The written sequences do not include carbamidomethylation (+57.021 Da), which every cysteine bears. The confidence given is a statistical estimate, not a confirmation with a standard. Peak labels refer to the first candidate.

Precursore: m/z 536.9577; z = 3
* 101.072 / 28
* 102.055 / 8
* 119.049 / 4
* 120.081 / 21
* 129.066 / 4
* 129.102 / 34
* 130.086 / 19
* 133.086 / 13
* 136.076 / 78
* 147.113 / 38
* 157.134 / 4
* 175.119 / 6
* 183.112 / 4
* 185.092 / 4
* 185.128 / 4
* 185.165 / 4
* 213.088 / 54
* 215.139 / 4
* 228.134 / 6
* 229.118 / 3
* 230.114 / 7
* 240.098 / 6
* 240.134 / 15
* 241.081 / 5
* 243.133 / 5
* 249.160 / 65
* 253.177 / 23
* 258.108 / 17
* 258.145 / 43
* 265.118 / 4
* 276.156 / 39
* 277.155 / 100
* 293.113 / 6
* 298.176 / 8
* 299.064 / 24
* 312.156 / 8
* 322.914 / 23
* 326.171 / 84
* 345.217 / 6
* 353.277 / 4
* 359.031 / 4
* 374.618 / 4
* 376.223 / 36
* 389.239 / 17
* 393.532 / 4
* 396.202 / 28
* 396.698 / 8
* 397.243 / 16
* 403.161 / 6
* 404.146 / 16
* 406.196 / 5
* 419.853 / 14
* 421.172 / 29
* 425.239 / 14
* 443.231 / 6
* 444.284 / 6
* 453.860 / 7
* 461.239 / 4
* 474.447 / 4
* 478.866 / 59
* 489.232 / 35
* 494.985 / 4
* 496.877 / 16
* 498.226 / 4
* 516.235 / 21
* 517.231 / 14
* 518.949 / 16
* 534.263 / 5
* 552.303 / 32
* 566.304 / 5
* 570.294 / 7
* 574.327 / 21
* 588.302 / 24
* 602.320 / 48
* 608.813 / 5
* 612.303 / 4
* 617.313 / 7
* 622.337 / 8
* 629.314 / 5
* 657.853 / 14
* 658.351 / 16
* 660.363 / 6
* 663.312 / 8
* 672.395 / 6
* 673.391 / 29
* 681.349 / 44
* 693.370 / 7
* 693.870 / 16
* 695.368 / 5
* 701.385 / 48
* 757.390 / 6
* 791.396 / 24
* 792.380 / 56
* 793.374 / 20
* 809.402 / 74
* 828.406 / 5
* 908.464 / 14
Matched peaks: 147.113 = y1 +K, 276.156 = y2 +E, 389.239 = y3 +I, 552.303 = y4 +Y, 681.349 = y5 +E, 809.402 = y6 +Q, 908.464 = y7 +V, 617.313 = y10++ +PDL, 277.155 = b2 +YL, 376.223 = b3 +V, 588.302 = b5 +PD, 701.385 = b6 +L, 129.102 = y1-H2O, 130.086 = y1-NH3, 258.145 = y2-H2O, 791.396 = y6-H2O, 792.380 = y6-NH3, 396.202 = y6-H2O++, 608.813 = y10-NH3++, 657.853 = y11-H2O++, 570.294 = b5-H2O, 249.160 = a2, 673.391 = a6, 185.092 = int. PD-CO, 213.088 = int. PD, 215.139 = int. IE-CO, 228.134 = int. VQ, 229.118 = int. DL, 230.114 = int. QE-CO, 240.098 = int. QE-H2O, 243.133 = int. IE, 258.108 = int. QE, 265.118 = int. EY-CO, 293.113 = int. EY, 312.156 = int. VPD, 326.171 = int. PDL, 403.161 = int. QEY-H2O, 406.196 = int. EYI, 421.172 = int. QEY, 425.239 = int. LVPD, 101.072 = immonium Q, 102.055 = immonium E, 136.076 = immonium Y, 658.351 = y11-H2O++ M+1
Rank 1: YLVPDLVQEYIEK
Probability correct: 99%
Theoretical neutral mass: 1607.8447 Da
Mass error: +4.1 ppm
Bonds covered: 10 of 12
From protein: Nicotinamide/nicotinic acid mononucleotide adenylyltransferase 1 (NMNAT1, Q9HAN9)
Location: 238-250

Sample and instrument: The analysed material came from Homo sapiens. Conditions of this sample: material: colorectal tissue, microdissected cells (FFPE); clinical group: adenoma. The digesting enzyme was trypsin. Ions fragmented via HCD.